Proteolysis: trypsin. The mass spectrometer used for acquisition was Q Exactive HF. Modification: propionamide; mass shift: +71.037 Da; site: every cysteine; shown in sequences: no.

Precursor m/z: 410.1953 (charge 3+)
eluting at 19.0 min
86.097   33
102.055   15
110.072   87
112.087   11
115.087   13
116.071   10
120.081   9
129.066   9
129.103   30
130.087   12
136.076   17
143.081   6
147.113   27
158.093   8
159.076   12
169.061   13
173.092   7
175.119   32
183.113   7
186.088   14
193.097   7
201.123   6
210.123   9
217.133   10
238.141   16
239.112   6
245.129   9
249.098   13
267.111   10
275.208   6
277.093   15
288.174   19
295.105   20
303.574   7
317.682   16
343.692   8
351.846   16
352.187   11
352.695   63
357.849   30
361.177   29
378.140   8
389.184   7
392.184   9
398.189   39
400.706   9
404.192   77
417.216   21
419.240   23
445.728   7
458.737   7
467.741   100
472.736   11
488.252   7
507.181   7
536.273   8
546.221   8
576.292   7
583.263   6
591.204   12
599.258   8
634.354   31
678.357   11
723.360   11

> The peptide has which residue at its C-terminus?
Arginine [R].

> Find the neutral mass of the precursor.
The expression (m/z − 1.00728) × 3 evaluates to 1227.564 Da.

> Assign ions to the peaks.
Imm-E at 102.055 | Imm-H at 110.072 | Imm-R-NH3 at 112.087 | Imm-F at 120.081 | y1-NH3 at 158.093 | y1 at 175.119 | y3++ at 210.123 | PF-CO internal at 217.133 | HT internal at 239.112 | PF internal at 245.129 | a2 at 267.111 | b2-H2O at 277.093 | y4++ at 288.174 | b2 at 295.105 | y5-H2O++ at 343.692 | y5++ at 352.695 | y8+++ at 357.849 | b3-H2O at 378.140 | parent-H2O+++ at 404.192 | y6++ at 417.216 | y3 at 419.240 | y7-H2O++ at 458.737 | y7++ at 467.741 | b4-H2O at 507.181 | y8++ at 536.273

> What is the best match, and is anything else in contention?
[Formyl]-EHTEERPFR, probable